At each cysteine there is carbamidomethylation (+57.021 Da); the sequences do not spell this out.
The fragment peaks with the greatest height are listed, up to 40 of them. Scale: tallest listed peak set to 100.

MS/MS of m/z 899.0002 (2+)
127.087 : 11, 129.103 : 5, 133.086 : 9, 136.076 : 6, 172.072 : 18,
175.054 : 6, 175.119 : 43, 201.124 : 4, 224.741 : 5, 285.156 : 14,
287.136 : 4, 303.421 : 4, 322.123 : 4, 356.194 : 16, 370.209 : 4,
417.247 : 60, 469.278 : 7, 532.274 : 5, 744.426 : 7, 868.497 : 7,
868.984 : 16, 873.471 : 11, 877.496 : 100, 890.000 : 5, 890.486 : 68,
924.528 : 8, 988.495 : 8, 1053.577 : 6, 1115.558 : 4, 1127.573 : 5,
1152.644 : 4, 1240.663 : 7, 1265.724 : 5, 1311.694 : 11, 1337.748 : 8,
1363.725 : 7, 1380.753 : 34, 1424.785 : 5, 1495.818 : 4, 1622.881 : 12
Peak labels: 175.119 y1 +R | 417.247 y3 +LE | 532.274 y4 +D | 744.426 y6 +VL | 873.471 y7 +E | 988.495 y8 +D | 172.072 b1 +[+43.0058]-Q | 285.156 b2 +I | 356.194 b3 +A | 469.278 b4 +L | 924.528 b8 | 1053.577 b9 +E | 1152.644 b10 +V | 1265.724 b11 +L | 1380.753 b12 +D | 1622.881 b14 +LE | 287.136 y2-NH3 | 1127.573 y9-NH3 | 1240.663 y10-NH3 | 1311.694 y11-NH3 | 1424.785 y12-NH3 | 1495.818 y13-NH3 | 1363.725 b12-NH3 | 890.000 precursor-H2O++ | 890.486 precursor-NH3++
Assignment: [+43.0058]-QIALALRDEVLDLER
ID confidence: high
Mods: carbamylation on the N-terminus
Theoretical neutral mass: 1795.9792 Da
Error: +3.7 ppm
Bonds covered: 11 of 14
Protein match: 5-methyltetrahydropteroyltriglutamate--homocysteine methyltransferase (metE, A0A0S4KPR4)
Location: 586-600
Organism: Candidatus Nitrospira

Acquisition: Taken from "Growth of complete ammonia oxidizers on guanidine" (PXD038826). Sample from Candidatus Nitrospira inopinata. The digestion used trypsin. Instrument = Q Exactive HF; fragmentation = HCD.